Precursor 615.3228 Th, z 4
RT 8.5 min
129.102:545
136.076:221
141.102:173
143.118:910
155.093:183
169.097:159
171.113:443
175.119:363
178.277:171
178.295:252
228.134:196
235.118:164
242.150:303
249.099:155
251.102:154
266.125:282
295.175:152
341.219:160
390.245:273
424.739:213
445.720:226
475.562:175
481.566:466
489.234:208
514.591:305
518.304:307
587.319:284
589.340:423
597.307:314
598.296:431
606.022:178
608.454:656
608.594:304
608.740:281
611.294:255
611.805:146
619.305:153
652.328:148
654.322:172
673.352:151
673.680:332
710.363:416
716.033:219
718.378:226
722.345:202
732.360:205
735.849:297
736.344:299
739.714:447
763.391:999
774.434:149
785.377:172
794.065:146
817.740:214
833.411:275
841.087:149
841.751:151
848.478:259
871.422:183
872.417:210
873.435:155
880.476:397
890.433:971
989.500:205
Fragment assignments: a2 143.118, b2 171.113, y1 175.119, b3 242.150, b4-H2O 295.175, y8²⁺ 424.739, y16³⁺ 587.319, y18³⁺ 673.352, y18³⁺ isotope 673.680, y19³⁺ 716.033, y20³⁺ 739.714, y21³⁺ 763.391, y14²⁺ 774.434, y8 848.478, y16²⁺ 880.476
Top hit: AVAAQEEPDKEGKEKPHVGVSPR (prob. 90%)
Modified residues: none; Formula: C105H172N32O36; Calculated monoisotopic mass: 2457.2612 Da; Intensity explained: 31%; Backbone bonds with an ion: 8 of 22; Source protein: Lysine-specific demethylase 9 (Rsbn1, Q80T69); Organism: Mus musculus; Observed mass: 2457.262 Da; Order not fixed by the main ion series: A1-V2, P8-D9, K10-K15, P16-P22

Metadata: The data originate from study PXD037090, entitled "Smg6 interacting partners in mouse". The sample was sourced from Mus musculus. The digesting enzyme was trypsin. Peptides were fragmented with HCD and the spectra were recorded on LTQ Orbitrap Elite.